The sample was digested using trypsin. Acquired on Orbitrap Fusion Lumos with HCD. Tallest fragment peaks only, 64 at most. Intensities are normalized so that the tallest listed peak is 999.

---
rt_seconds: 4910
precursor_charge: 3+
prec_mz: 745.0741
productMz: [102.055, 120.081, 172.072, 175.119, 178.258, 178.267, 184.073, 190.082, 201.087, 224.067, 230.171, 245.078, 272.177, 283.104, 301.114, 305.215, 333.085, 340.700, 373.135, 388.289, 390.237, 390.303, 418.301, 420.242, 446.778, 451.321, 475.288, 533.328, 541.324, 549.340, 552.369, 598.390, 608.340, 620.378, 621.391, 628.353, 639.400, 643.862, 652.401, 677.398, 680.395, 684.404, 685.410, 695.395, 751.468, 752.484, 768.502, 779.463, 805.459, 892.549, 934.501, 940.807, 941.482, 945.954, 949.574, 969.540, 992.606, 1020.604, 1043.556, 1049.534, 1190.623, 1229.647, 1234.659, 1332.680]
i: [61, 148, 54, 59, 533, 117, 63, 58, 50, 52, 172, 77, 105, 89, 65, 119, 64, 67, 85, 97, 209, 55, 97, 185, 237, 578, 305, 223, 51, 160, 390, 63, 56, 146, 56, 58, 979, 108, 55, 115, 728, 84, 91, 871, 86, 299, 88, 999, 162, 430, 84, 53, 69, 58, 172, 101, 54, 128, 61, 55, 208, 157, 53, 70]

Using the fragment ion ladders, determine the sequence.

Since the precursor at m/z 745.0741 has charge 3+, its neutral mass is 2232.200 Da.

y series, read from the C-terminus, beginning at water plus a proton (19.018):
y1 451.321: +432.303 = K(+304.21)
y2 552.369: +101.048 = T
y3 639.400: +87.031 = S
y4 752.484: +113.084 = L/I
y6 969.540: +217.056 = tentatively C(+57.02) + G, order unknown
MH+ - last y ion: 1263.67 = a stretch of undetermined residues

b fragments, read from the N-terminus, starting with one proton (1.007):
b1 420.242: +419.235 = D with the terminal +304.21
b2 533.328: +113.086 = L/I
b3 680.395: +147.067 = F
b4 779.463: +99.068 = V
b5 892.549: +113.086 = L/I
b6 949.574: +57.025 = G
b7 1020.604: +71.030 = A

Across the two ladders, b 1020.604 to the complement of y 969.540: 244.07 = tentatively D + E, or M(+15.99) + P, order unknown

These steps get as far as (+304.21)-DLFVLGA(244.07 Da)(217.056 Da)LSTK(+304.21), leaving the gaps open. L stands for leucine or isoleucine, which have the same mass.

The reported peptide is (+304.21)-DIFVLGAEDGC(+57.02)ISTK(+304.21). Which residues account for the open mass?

244.07 Da is ED, whose residues add up to 244.070.
217.056 Da is GC(+57.02), whose residues add up to 217.052.
The peptide's calculated mass is 2232.196 Da.

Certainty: high, 99%
Ion assignments: 102.055 -> imm. E; 120.081 -> imm. F; 201.087 -> int AE; 245.078 -> int ED; 305.215 -> whole tag; 333.085 -> int DGC(+57.02); 373.135 -> int GAED; 420.242 -> b1; 451.321 -> y1; 533.328 -> b2; 552.369 -> y2; 621.391 -> y3-18; 639.400 -> y3; 652.401 -> a3; 680.395 -> b3; 751.468 -> a4; 752.484 -> y4; 779.463 -> b4; 892.549 -> b5; 949.574 -> b6; 969.540 -> y6; 992.606 -> a7; 1020.604 -> b7